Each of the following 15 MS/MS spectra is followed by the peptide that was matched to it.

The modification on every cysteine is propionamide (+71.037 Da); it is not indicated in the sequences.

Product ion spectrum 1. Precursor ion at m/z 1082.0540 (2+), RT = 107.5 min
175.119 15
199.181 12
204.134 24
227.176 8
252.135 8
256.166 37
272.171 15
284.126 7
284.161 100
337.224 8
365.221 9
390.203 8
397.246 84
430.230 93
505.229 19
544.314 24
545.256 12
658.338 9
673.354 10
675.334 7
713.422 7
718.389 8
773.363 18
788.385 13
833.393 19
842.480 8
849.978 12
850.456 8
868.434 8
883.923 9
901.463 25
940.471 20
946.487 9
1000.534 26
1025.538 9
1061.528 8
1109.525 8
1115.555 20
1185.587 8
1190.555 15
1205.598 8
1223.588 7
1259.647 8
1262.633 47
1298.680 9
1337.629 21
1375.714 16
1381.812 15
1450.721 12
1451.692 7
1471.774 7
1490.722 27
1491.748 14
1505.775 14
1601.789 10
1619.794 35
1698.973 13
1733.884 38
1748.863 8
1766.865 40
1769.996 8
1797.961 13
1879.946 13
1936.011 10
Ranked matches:
1. [Acetyl]-AGILFEDIFDVKDIDPEGK (99%)
Calculated mass: 2162.0783 Da
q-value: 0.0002
From protein: DNA-directed RNA polymerases I, II, and III subunit RPABC3 (POLR2H, P52434)
Order not shown by the fragments: G2-I3, P16-E17, G18-K19
Fragment assignments:
199.18,internal-IL-CO
204.13,y2
227.18,internal-IL
256.17,a3
284.13,internal-PEG
284.16,b3
390.20,internal-LFE
397.25,b4
430.23,y4
505.23,internal-LFED
544.31,b5
545.26,y5
658.34,y6
673.35,b6
773.36,y7
788.39,b7
883.92,y15++
901.46,b8
940.47,y16++
1000.53,y9
1025.54,y18++
1115.56,y10
1262.63,b11
1375.71,y12
1490.72,y13
1505.78,b13
1601.79,b14-NH3
1619.79,y14
1733.88,b15
1748.86,y15-H2O
1766.87,y15
1879.95,y16

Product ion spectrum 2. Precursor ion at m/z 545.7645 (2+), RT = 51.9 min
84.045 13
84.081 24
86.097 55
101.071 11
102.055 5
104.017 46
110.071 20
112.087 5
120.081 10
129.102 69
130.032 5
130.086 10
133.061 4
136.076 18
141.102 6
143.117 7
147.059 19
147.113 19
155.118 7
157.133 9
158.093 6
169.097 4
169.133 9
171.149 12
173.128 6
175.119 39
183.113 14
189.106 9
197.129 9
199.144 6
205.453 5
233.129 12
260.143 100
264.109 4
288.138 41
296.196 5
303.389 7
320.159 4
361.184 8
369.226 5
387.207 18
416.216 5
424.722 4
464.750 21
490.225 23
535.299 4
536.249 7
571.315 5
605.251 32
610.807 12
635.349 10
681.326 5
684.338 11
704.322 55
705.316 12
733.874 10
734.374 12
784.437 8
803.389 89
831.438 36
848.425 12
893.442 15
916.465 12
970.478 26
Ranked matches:
1. CLVVDEADR (99%)
Calculated mass: 1089.5125 Da
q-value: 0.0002
From protein: ATP-dependent RNA helicase DDX24 (DDX24, Q9GZR7)
Order not shown by the fragments: A7-D8
Fragment assignments:
84.05,Imm-E-H2O
86.10,Imm-L/I
102.06,Imm-E
112.09,Imm-R-NH3
147.06,a1
158.09,y1-NH3
171.15,internal-VV-CO
175.12,y1
199.14,internal-VV
260.14,a2
288.14,b2
361.18,y3
387.21,b3
490.23,y4
605.25,y5
704.32,y6
803.39,y7
916.47,y8

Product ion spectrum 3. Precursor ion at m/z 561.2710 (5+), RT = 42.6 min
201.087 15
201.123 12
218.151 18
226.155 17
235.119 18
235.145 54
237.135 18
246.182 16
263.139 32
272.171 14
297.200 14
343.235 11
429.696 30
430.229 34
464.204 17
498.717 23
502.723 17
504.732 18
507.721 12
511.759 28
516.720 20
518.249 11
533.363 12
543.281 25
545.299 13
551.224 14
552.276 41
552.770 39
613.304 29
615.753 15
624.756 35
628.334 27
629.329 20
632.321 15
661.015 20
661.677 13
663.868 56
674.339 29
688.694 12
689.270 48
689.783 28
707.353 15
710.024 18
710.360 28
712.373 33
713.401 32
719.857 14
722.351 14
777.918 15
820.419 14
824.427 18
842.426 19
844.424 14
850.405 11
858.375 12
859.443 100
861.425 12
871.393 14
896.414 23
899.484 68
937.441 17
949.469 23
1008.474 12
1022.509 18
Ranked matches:
1. HAATHGPADCSEEVAEVKPKPETEAK (90%)
Calculated mass: 2801.3290 Da
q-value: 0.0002
From protein: Zinc finger protein 668 (ZNF668, Q96K58)
Order not shown by the fragments: H1-H5, G6-D9, S11-E12, A15-K18, P19-K20, P21-E24, A25-K26
Fragment assignments:
201.12,y2-NH3
218.15,y2
429.70,b9++
430.23,y4-H2O
507.72,b10-H2O++
516.72,b10++
518.25,b5
551.22,b11-H2O++
615.75,b12-H2O++
624.76,b12++
663.87,y12++
674.34,y6
689.27,b13++
713.40,y13++
777.92,y14++
858.38,b9
899.48,y8

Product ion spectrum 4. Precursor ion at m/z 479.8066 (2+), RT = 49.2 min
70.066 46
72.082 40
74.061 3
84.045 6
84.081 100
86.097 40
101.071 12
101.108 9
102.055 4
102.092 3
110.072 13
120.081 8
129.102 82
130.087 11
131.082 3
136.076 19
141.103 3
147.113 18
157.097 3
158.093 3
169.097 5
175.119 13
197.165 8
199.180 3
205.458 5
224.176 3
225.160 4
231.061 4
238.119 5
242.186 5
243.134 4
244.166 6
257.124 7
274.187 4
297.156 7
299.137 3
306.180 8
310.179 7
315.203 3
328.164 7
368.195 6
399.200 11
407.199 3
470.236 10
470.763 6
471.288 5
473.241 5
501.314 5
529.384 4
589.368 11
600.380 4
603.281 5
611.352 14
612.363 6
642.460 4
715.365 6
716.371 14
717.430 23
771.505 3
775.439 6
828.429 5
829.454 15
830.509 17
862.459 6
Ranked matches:
1. KLQSTLLR (95%)
Calculated mass: 957.5971 Da
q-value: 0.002
From protein: Nucleolus and neural progenitor protein (NEPRO, Q6NW34)
Order not shown by the fragments: S4-L7
Fragment assignments:
74.06,Imm-T
84.05,Imm-Q-NH3
84.08,Imm-K-NH3
86.10,Imm-L/I
101.07,Imm-Q
101.11,a1
158.09,y1-NH3
175.12,y1
224.18,b2-H2O
225.16,b2-NH3
242.19,b2
471.29,precursor-NH3++
589.37,y5
717.43,y6
830.51,y7

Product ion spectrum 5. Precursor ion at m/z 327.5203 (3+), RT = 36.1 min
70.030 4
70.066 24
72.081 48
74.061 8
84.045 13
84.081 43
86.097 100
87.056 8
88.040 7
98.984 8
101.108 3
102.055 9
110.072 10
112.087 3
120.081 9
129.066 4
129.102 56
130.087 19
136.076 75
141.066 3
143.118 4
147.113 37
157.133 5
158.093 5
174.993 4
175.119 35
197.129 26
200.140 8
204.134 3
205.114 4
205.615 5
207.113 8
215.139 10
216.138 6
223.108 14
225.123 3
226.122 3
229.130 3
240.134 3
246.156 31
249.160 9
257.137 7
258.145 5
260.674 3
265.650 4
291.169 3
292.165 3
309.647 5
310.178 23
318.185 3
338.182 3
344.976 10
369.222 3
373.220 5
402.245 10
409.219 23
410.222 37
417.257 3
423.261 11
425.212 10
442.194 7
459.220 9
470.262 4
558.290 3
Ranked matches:
1. SKENVLYK (95%)
Calculated mass: 979.5338 Da
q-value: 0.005
From protein: 26S proteasome regulatory subunit 4 (PSMC1, P62191)
Order not shown by the fragments: S1-K2, E3-N4
Fragment assignments:
72.08,Imm-V
74.06,y1++
84.05,Imm-E-H2O
84.08,Imm-K-NH3
86.10,Imm-L/I
87.06,Imm-N
101.11,Imm-K
102.06,Imm-E
129.10,y1-H2O
130.09,y1-NH3
136.08,Imm-Y
147.11,y1
216.14,b2
292.17,y2-H2O
310.18,y2
423.26,y3
442.19,b4-NH3
459.22,b4
558.29,b5

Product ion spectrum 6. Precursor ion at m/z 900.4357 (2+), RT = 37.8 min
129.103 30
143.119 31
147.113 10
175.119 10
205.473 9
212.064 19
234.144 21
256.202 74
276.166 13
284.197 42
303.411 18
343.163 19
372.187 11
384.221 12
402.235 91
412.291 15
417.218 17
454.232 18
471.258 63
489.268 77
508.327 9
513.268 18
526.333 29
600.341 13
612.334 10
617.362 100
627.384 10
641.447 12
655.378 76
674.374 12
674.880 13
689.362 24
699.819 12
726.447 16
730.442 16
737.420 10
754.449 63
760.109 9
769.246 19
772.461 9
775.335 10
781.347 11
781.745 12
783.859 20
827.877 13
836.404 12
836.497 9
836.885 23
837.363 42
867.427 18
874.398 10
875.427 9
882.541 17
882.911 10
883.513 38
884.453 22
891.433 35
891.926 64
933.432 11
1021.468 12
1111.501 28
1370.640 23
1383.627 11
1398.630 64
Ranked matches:
1. KPRPSEGDEDCLPASK (90%)
Calculated mass: 1798.8520 Da
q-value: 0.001
From protein: Ribonuclease P protein subunit p30 (RPP30, P78346)
Order not shown by the fragments: K1-D8, E9-D10, C11-L12, P13-A14
Fragment assignments:
129.10,y1-H2O
147.11,y1
234.14,y2
384.22,y4-H2O
402.24,y4
689.36,y6
699.82,b12++
783.86,b14++
827.88,y15-NH3++
867.43,b8
891.43,precursor-H2O++
891.93,precursor-NH3++
933.43,y8
1111.50,b10
1370.64,a12
1398.63,b12

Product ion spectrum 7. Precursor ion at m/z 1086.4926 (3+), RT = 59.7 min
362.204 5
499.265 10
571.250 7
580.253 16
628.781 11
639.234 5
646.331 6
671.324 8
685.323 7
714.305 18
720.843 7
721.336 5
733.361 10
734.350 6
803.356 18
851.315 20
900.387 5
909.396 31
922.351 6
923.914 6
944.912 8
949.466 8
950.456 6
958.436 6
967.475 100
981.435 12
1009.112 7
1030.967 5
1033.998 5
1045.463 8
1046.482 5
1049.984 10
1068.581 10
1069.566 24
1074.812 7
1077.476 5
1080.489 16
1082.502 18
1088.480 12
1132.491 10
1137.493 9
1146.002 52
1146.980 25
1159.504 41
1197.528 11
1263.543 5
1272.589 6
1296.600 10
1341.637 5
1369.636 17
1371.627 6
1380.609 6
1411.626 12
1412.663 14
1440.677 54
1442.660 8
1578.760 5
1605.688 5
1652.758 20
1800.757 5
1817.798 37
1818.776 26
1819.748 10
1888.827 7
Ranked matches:
1. PERDSEPFSNPLAPDGHDVDDPHSFHQSK (99%)
Calculated mass: 3256.4446 Da
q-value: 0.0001
From protein: Protein Red (IK, Q13123)
Order not shown by the fragments: P1-D4, S5-E6, P7-F8, P14-D15, G16-H17, P22-H23, Q27-K29
Fragment assignments:
362.20,y3
499.27,y4
571.25,b10-H2O++
580.25,b10++
628.78,b11++
646.33,y5
685.32,b12++
714.31,b6
720.84,b13++
733.36,y6
803.36,y14++
900.39,y16-H2O++
909.40,y16++
923.91,b17++
944.91,y17++
949.47,y8-H2O
950.46,y8-NH3
958.44,b8
967.48,y8
981.44,b18++
1030.97,b19++
1045.46,b9
1049.98,y19++
1080.49,precursor-H2O+++
1082.50,y9
1088.48,b20++
1137.49,b21-NH3++
1146.00,b21++
1159.50,b10
1197.53,y10
1272.59,y23++
1296.60,y11
1341.64,a12
1369.64,b12
1371.63,y25-H2O++
1380.61,y25++
1411.63,y12
1440.68,b13
1605.69,y14
1652.76,b15
1800.76,y16-NH3
1817.80,y16
1888.83,y17

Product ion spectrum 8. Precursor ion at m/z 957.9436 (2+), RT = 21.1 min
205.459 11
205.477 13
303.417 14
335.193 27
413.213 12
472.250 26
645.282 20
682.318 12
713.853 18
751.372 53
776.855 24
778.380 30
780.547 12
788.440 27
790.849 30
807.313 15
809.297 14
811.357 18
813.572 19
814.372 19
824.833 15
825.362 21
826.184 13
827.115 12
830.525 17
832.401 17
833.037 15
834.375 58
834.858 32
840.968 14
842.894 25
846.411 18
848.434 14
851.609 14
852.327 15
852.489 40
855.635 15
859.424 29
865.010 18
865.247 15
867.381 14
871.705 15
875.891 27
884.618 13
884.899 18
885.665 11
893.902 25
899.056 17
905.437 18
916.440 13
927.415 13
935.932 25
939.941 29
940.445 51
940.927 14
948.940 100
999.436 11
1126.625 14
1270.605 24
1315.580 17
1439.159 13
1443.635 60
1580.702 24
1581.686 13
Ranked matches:
1. TEEERPQETTNQHSTK (99%)
Calculated mass: 1913.8715 Da
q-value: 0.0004
From protein: Pre-mRNA cleavage complex 2 protein Pcf11 (PCF11, O94913)
Order not shown by the fragments: T1-E2, P6-E8, T9-N11
Fragment assignments:
335.19,y3
472.25,y4
645.28,b5
713.85,y12++
778.38,y13++
790.85,b13++
825.36,b14-H2O++
834.38,b14++
842.89,y14++
875.89,b15-H2O++
884.90,b15++
916.44,y8
948.94,precursor-H2O++
999.44,b8
1270.61,y11
1315.58,b11
1443.64,b12
1580.70,b13

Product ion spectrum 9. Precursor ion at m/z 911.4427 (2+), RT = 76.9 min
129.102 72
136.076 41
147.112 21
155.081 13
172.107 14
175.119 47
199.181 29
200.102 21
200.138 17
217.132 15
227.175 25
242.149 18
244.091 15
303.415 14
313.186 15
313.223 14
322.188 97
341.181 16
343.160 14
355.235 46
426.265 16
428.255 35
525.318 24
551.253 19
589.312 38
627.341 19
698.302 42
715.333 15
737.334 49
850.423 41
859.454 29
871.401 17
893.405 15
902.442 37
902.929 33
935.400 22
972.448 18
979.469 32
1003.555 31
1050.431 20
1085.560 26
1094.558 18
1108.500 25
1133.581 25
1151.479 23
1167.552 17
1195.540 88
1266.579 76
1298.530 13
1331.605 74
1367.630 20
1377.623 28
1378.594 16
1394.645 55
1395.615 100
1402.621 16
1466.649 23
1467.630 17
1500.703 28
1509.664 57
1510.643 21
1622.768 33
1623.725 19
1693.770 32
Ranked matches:
1. KALDQASEEIWNDFR (99%)
Calculated mass: 1820.8693 Da
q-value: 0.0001
From protein: Methionine aminopeptidase 2 (METAP2, P50579)
Order not shown by the fragments: N12-D13
Fragment assignments:
172.11,internal-QA-CO
175.12,y1
200.10,internal-QA
200.14,b2
244.09,internal-DQ
313.22,b3
322.19,y2
428.26,b4
551.25,y4
627.34,b6
737.33,y5
850.42,y6
902.44,precursor-H2O++
902.93,precursor-NH3++
972.45,b9
979.47,y7
1085.56,b10
1108.50,y8
1195.54,y9
1266.58,y10
1377.62,y11-NH3
1394.65,y11
1500.70,b13
1509.66,y12
1622.77,y13
1693.77,y14

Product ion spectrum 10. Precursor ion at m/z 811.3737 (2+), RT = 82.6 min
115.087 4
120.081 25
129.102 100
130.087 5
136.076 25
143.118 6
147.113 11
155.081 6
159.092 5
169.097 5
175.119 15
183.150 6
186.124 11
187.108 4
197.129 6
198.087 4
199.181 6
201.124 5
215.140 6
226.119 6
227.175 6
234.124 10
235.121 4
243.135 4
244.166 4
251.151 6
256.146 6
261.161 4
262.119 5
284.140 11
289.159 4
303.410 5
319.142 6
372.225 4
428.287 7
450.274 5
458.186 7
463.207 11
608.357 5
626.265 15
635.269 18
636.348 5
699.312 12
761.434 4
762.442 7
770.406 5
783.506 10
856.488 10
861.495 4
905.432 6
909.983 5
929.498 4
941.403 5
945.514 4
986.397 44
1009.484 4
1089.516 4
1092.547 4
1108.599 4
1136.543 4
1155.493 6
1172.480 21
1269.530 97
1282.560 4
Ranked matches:
1. [Gln->pyro-Glu]-QLKPWCWYCNR (99%)
Calculated mass: 1620.7330 Da
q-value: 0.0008
From protein: BUB3-interacting and GLEBS motif-containing protein ZNF207 (ZNF207, O43670)
Order not shown by the fragments: Q1-L2, C6-W7
Fragment assignments:
136.08,Imm-Y
159.09,Imm-W
175.12,y1
197.13,a2
256.15,internal-PW-CO
284.14,internal-PW
289.16,y2
450.27,b4
458.19,internal-PWC
463.21,y3
608.36,a5
626.27,y4
635.27,y8++
636.35,b5
699.31,y9++
986.40,y6
1172.48,y7
1269.53,y8

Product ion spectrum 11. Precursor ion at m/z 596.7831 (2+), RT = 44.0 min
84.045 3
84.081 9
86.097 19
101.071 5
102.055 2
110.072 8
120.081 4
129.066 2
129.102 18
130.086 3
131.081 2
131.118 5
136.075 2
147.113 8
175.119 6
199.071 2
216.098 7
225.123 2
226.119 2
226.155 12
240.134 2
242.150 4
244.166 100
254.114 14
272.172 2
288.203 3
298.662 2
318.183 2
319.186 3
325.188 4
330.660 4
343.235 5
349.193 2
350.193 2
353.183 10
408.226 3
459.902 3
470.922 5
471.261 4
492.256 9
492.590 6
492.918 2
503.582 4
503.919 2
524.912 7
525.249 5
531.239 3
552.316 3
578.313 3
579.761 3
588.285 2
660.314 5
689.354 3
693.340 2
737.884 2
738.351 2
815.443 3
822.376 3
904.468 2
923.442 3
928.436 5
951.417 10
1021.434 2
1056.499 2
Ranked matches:
1. LQEEDQQFR (99%)
Calculated mass: 1191.5520 Da
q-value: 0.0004
From protein: Growth factor receptor-bound protein 10 (GRB10, Q13322)
Order not shown by the fragments: L1-Q2, D5-F8
Fragment assignments:
84.05,Imm-E-H2O
86.10,Imm-L/I
101.07,Imm-Q
102.06,Imm-E
120.08,Imm-F
175.12,y1
225.12,b2-NH3
242.15,b2
353.18,b3-H2O
531.24,y8-H2O++
693.34,y5
822.38,y6
951.42,y7

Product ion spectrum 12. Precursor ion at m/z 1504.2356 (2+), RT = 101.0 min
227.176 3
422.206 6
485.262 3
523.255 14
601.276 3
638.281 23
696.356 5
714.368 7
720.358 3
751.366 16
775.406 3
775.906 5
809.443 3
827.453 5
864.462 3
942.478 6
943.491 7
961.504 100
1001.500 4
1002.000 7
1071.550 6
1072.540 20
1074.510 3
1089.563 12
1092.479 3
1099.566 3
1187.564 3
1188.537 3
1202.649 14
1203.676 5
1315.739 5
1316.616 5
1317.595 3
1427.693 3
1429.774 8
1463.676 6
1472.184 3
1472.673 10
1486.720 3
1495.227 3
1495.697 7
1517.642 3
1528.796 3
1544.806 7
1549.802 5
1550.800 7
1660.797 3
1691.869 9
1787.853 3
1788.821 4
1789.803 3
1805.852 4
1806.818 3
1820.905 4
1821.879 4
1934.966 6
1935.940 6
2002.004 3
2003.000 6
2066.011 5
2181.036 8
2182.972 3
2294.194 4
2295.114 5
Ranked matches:
1. LLEETQLDMNEFDNLLQPIIDTCTK (99%)
Calculated mass: 3006.4566 Da
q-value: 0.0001
From protein: Calcium homeostasis endoplasmic reticulum protein (CHERP, Q8IWX8)
Order not shown by the fragments: T5-Q6, P18-I19, C23-K25
Fragment assignments:
227.18,b2
422.21,y3
485.26,b4
523.26,y4
638.28,y5
696.36,b6-H2O
714.37,b6
751.37,y6
809.44,b7-H2O
827.45,b7
942.48,b8
943.49,y8-H2O
961.50,y8
1071.55,y9-H2O
1072.54,y9-NH3
1089.56,y9
1187.56,b10
1202.65,y10
1315.74,y11
1316.62,b11
1429.77,y12
1463.68,b12
1495.23,precursor-H2O++
1544.81,y13
1691.87,y14
1820.91,y15
1934.97,y16
2066.01,y17
2181.04,y18

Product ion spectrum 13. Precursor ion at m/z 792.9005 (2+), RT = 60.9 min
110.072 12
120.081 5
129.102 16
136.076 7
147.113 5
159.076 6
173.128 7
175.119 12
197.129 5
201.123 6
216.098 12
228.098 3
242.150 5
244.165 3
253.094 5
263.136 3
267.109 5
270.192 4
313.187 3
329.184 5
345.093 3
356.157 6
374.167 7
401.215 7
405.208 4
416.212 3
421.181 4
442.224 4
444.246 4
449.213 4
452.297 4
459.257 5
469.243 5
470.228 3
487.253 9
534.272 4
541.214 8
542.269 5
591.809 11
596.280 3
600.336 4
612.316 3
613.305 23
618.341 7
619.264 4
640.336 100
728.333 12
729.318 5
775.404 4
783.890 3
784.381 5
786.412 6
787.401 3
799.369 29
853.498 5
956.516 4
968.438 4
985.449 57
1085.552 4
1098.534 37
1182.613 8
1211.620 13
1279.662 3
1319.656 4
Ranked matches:
1. ASSQLLWADAHTER (90%)
Calculated mass: 1583.7692 Da
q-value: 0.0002
From protein: Low-density lipoprotein receptor-related protein 4 (LRP4, O75096)
Order not shown by the fragments: A1-S2, S3-Q4, T12-E13
Fragment assignments:
110.07,Imm-H
159.08,b2
175.12,y1
216.10,internal-SQ
228.10,b3-H2O
242.15,internal-QL
329.18,internal-SQL
356.16,b4-H2O
374.17,b4
405.21,y3
416.21,internal-SSQL
459.26,a5
469.24,b5-H2O
470.23,b5-NH3
487.25,b5
542.27,y4
596.28,y5-NH3
600.34,b6
613.31,y5
728.33,y6
783.89,precursor-H2O++
784.38,precursor-NH3++
786.41,b7
799.37,y7
985.45,y8
1098.53,y9
1211.62,y10

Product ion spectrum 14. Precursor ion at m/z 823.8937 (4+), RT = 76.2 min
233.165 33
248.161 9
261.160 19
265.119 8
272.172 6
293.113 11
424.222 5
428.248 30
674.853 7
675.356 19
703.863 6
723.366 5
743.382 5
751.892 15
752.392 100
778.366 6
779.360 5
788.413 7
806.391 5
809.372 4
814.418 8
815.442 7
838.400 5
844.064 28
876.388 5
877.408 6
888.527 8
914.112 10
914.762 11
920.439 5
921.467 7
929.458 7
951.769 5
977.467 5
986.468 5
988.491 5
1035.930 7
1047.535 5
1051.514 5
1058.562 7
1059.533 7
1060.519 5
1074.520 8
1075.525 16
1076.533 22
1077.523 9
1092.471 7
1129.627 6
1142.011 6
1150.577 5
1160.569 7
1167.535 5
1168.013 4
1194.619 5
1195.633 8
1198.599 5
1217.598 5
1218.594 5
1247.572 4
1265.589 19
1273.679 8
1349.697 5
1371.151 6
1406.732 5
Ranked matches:
1. FLYEPLPVESHLDHCMHDHFNAEIVTK (90%)
Calculated mass: 3291.5481 Da
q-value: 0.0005
From protein: U5 small nuclear ribonucleoprotein 200 kDa helicase (SNRNP200, O75643)
Order not shown by the fragments: F1-L2, P5-L6, P7-V8, E9-D18, H19-V25, T26-K27
Fragment assignments:
233.17,a2
248.16,y2
261.16,b2
424.22,b3
844.06,y21+++
914.11,y23+++
1058.56,y9
1167.54,y19++
1265.59,y21++

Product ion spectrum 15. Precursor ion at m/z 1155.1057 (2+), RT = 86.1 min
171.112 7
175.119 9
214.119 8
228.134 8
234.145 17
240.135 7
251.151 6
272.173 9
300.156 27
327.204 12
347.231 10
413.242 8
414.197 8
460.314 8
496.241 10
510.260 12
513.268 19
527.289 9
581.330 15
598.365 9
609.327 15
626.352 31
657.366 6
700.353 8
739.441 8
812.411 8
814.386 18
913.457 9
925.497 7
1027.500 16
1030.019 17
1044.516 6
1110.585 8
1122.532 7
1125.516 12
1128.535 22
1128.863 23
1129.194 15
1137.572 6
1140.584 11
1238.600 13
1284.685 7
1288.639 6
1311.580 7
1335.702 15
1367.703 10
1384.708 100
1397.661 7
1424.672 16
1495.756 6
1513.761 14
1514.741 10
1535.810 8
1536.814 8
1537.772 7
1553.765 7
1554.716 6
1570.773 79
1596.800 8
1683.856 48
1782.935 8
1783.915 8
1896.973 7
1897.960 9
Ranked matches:
1. LGEINVIGEPFLNVNCEHIK (99%)
Calculated mass: 2308.1886 Da
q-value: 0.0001
From protein: DNA replication licensing factor MCM4 (MCM4, P33991)
Order not shown by the fragments: L1-G2, P10-F11, E17-K20
Fragment assignments:
171.11,b2
214.12,internal-NV
228.13,internal-IN
251.15,internal-HI
300.16,b3
327.20,internal-INV
413.24,b4
414.20,internal-GEIN
510.26,b5-NH3
527.29,b5
609.33,b6-NH3
626.35,b6
700.35,y5
739.44,b7
814.39,y6
913.46,y7
925.50,b9
1027.50,y8
1140.58,y9
1367.70,y11-NH3
1384.71,y11
1495.76,y12-H2O
1513.76,y12
1553.77,y13-NH3
1570.77,y13
1683.86,y14
1782.94,y15
1783.92,b16
1896.97,y16

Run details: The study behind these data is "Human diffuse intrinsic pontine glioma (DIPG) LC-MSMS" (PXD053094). Material from Homo sapiens was analysed. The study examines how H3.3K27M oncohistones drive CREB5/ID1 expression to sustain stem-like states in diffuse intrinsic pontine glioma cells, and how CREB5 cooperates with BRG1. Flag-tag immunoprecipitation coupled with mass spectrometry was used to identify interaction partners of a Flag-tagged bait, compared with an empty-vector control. The digestion used trypsin. Mass spectrometer Q Exactive HF, fragmentation HCD.